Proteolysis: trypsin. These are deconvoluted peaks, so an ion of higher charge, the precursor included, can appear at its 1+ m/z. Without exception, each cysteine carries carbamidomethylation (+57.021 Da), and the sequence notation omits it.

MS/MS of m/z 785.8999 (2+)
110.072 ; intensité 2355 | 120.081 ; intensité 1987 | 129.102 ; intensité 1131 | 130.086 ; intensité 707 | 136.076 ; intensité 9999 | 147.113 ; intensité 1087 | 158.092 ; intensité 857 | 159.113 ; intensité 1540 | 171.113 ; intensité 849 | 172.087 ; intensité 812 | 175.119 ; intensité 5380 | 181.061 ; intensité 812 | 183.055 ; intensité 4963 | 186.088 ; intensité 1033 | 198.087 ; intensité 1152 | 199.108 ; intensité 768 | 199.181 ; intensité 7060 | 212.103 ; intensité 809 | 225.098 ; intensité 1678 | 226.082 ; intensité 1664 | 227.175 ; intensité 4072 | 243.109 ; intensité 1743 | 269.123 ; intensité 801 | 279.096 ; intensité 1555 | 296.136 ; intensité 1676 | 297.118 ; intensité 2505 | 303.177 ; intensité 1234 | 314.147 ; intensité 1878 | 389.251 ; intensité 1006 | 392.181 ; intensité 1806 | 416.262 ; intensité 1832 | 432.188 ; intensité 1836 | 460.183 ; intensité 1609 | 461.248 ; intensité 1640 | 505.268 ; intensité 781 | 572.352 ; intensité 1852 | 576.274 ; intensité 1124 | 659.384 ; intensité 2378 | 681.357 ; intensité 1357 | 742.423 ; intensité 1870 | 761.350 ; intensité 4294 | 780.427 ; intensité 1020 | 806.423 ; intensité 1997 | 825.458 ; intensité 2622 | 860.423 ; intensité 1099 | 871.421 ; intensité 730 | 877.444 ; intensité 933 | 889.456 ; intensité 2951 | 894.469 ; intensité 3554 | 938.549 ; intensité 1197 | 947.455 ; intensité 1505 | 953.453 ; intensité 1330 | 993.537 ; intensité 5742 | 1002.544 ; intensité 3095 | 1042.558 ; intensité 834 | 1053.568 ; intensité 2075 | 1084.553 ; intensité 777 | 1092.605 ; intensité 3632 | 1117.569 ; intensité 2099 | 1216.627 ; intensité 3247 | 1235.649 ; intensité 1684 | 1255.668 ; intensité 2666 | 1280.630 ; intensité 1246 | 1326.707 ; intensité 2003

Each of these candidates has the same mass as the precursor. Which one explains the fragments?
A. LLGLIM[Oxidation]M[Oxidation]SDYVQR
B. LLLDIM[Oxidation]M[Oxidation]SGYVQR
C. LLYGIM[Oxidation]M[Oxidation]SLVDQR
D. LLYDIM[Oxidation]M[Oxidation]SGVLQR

D
Matching the b and y ions to the spectrum gives 3 for A, 3 for B, 3 for C and 9 for D.

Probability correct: 99%
Assigned peaks: {"Y immonium": 136.08, "y1-17": 158.09, "y1": 175.12, "a2": 199.18, "b2": 227.18, "y2": 303.18, "int(LYD)": 392.18, "y3": 416.26, "b4": 505.27, "y5": 572.35, "y6": 659.38, "y7-64": 742.42, "y7": 806.42, "y8-64": 889.46, "y8": 953.45, "y9-64": 1002.54, "y10-64": 1117.57, "y11-64": 1280.63}